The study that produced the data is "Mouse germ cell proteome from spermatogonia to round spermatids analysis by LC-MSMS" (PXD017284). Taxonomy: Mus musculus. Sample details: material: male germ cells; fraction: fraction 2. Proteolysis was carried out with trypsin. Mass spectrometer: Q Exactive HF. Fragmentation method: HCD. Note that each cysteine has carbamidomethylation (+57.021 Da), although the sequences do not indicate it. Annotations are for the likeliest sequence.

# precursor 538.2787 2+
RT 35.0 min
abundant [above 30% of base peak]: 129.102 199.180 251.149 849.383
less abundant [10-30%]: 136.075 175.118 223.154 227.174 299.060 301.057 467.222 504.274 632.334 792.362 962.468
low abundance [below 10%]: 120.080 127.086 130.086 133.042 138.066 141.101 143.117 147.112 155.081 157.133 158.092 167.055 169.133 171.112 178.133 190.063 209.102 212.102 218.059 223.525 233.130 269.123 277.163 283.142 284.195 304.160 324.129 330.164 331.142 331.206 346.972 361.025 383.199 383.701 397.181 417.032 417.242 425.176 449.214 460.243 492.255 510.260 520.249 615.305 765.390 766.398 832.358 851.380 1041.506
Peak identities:
y7: 849.383
a2: 199.180
y1: 175.118
y8: 962.468
y5: 632.334
y4: 504.274
b2: 227.174
y6: 792.362
internal LG-CO: 143.117
y2: 304.160
y5-NH3: 615.305
internal GC: 218.059
internal LG: 171.112
imm C(cam): 133.042
y3: 417.242
y1-NH3: 158.092
b3: 284.195
y7-NH3: 832.358
internal LGC: 331.142
internal SIE: 330.164
internal GC-CO: 190.063
Shortlist: {"LLGCQSIER": "99%"}
Formula: C44H78N14O15S
Calculated monoisotopic mass: 1074.5492 Da
Precursor mass error: -5.9 ppm
Explained intensity: 50%
Bond coverage: 8 of 8
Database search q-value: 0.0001
Precursor neutral mass: 1074.543 Da